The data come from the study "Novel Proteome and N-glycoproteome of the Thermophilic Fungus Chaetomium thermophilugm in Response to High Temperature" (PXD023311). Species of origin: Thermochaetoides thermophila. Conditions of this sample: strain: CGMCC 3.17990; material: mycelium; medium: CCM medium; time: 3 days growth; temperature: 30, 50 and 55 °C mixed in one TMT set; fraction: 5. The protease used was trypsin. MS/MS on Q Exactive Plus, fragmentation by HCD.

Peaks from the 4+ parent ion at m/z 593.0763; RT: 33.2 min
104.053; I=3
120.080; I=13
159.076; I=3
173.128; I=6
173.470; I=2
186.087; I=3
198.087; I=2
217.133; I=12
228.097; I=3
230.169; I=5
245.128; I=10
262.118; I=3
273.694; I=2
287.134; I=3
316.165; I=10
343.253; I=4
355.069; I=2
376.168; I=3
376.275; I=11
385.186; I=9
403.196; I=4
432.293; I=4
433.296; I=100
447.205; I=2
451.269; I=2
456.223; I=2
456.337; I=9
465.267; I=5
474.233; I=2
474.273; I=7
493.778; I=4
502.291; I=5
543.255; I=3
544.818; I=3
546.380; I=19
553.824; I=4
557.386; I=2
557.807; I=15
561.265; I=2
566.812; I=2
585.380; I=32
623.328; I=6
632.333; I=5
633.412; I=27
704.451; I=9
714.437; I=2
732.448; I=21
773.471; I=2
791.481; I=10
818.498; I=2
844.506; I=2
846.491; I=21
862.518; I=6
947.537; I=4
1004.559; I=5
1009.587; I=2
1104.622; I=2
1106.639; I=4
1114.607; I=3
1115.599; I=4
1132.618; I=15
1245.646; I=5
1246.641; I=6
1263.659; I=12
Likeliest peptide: [TMT6plex]-LLEFNTGQMPFASASIGK[TMT6plex], probability 99%
Modifications: a TMT 6/10/11-plex tag on the N-terminus and a TMT 6/10/11-plex tag on K18; Elemental formula: C102[13C]8H175N23[15N]2O30S; Mass error: -4.4 ppm; Precursor neutral mass: 2368.276 Da; Stretches of unproven order: none
Ion assignments:
y1: 376.28
y2: 433.30
y3: 546.38
y3 2+: 273.69
y4: 633.41
y5: 704.45
y6: 791.48
y7: 862.52
y8: 1009.59
y9: 1106.64
y9 2+: 553.82
b1: 343.25
b2: 456.34
b3: 585.38
b4: 732.45
b5: 846.49
b6: 947.54
b7: 1004.56
b8: 1132.62
b9: 1263.66
y6-H2O: 773.47
y7-H2O: 844.51
y9-H2O 2+: 544.82
b4-H2O: 714.44
b8-H2O: 1114.61
b8-NH3: 1115.60
b9-H2O: 1245.65
b9-NH3: 1246.64
a3: 557.39
a5: 818.50
a8: 1104.62
internal TG: 159.08
internal GQ: 186.09
internal PF-CO: 217.13
internal PF: 245.13
internal FN: 262.12
internal TGQ: 287.13
internal PFA: 316.17
internal MPF: 376.17
internal PFAS: 403.20
internal MPFA: 447.21
internal PFASA: 474.23
internal PFASAS: 561.27
immonium M: 104.05
immonium F: 120.08
tag ion: 230.17